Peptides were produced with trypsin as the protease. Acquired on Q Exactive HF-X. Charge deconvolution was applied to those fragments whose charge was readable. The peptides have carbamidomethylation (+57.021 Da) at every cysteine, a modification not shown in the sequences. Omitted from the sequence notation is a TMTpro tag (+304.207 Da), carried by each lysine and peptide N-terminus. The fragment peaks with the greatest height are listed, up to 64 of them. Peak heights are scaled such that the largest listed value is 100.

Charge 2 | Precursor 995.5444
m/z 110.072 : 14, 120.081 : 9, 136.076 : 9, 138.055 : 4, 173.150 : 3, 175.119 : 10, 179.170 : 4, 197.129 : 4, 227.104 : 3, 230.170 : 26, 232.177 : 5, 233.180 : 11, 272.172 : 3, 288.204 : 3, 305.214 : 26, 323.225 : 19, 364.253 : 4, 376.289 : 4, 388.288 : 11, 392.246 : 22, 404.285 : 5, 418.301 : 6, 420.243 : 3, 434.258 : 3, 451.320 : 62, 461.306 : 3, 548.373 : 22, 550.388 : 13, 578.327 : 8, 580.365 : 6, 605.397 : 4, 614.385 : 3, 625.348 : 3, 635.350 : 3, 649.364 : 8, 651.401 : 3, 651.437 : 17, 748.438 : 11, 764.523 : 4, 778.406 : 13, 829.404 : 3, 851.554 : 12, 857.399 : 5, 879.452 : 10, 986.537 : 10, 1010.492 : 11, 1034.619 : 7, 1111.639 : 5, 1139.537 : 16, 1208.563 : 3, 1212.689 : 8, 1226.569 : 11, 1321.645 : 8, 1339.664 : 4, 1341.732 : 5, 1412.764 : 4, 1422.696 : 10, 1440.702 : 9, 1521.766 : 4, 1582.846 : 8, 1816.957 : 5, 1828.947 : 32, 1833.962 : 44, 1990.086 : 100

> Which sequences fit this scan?
SWAETMESLTVK [secure, 99%]

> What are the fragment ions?
precursor+ (1990.086), y1+ (451.320), whole tag (305.214), b1+ (392.246), y3+ (651.437), b7+ (1139.537), b4+ (778.406), y2+ (550.388), y5+ (851.554), b8+ (1226.569), b6+ (1010.492), b5+ (879.452), precursor-H2O++ (986.537), b10-H2O+ (1422.696), b10+ (1440.702), b3+ (649.364), y8+ (1212.689), b9-H2O+ (1321.645), b2+ (578.327), y7+ (1111.639), y9+ (1341.732), a1+ (364.253), b11-H2O+ (1521.766), y4+ (764.523), y10+ (1412.764), b9+ (1339.664), b8-H2O+ (1208.563)